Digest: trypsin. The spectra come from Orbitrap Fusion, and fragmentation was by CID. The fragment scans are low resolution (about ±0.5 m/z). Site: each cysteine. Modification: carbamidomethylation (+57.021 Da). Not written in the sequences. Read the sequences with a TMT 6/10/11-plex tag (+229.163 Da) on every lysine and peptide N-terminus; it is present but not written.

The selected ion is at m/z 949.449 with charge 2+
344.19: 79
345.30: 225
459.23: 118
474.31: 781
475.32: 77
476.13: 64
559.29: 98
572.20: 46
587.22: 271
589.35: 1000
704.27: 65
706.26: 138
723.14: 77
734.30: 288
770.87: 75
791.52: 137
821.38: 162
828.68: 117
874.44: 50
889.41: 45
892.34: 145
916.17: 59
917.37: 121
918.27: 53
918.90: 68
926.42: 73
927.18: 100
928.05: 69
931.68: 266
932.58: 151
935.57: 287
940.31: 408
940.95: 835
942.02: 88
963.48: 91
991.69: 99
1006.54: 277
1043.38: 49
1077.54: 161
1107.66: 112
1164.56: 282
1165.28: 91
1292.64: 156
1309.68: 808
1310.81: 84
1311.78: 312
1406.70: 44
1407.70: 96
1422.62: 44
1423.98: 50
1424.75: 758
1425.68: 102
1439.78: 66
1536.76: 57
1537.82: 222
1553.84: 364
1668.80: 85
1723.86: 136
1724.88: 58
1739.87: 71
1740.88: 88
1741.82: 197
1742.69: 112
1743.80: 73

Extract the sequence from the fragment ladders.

The precursor at m/z 949.449 with charge 2+ has a neutral mass of 1896.883 Da.

Start at 19.018 (water plus a proton) and follow the y series from the C-terminus:
y? 474.31: +455.29 = residues left unassigned
y? 589.35: +115.04 = D
y? 704.27: +114.92 = D
y? 791.52: +87.25 = S
y? 892.34: +100.82 = T
y? 963.48: +71.14 = A
y? 1077.54: +114.06 = N
y? 1164.56: +87.02 = S
y? 1311.78: +147.22 = F
y? 1439.78: +128.00 = Q
y? 1553.84: +114.06 = N
Between the last y ion and the whole peptide (MH+): 344.05 = D with the terminal +229.16

From a start of one proton (1.007), the b ions read from the N-terminal end:
b1 345.30: +344.29 = D with the terminal +229.16
b2 459.23: +113.93 = N
b3 587.22: +127.99 = Q
b4 734.30: +147.08 = F
b5 821.38: +87.08 = S
b6 935.57: +114.19 = N
b7 1006.54: +70.97 = A
b8 1107.66: +101.12 = T
b10 1309.68: +202.02 = a gap that may be A + M, or D + S, or T + T (this step gives no order)
b11 1424.75: +115.07 = D
b12 1537.82: +113.07 = L/I
b13 1723.86: +186.04 = W
Difference between MH+ less water and the last b ion: 156.02 = R

The match is the peptide DNQFSNATSDDLWR. Its calculated mass is 1896.881 Da. The ladders do not distinguish L from I.

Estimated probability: 99%
Annotated peaks: {"y(4)+": 589.35, "b(10)+": 1309.68, "y(3)+": 474.31, "b(11)+": 1424.75, "p-H2O++": 940.31, "y(13)+": 1553.84, "y(11)+": 1311.78, "b(4)+": 734.30, "b(6)+": 935.57, "y(10)+": 1164.56, "b(7)+": 1006.54, "b(3)+": 587.22, "b(1)+": 345.30, "b(12)+": 1537.82, "b(5)+": 821.38, "y(9)+": 1077.54, "b(10)-NH3+": 1292.64, "y(7)+": 892.34, "a(4)+": 706.26, "y(6)+": 791.52, "b(13)+": 1723.86, "b(6)-H2O+": 917.37, "b(2)+": 459.23, "b(8)+": 1107.66, "b(11)+ M+1": 1425.68, "a(3)+": 559.29, "b(11)-NH3+": 1407.70, "y(8)+": 963.48, "b(10)+ M+1": 1310.81, "y(2)-NH3+": 344.19, "y(3)+ M+1": 475.32, "y(12)+": 1439.78, "y(5)+": 704.27, "b(13)+ M+1": 1724.88, "y(13)-NH3+": 1536.76, "b(6)-H2O+ M+1": 918.27, "y(7)-H2O+": 874.44, "b(11)-H2O+": 1406.70, "y(12)-NH3+": 1422.62}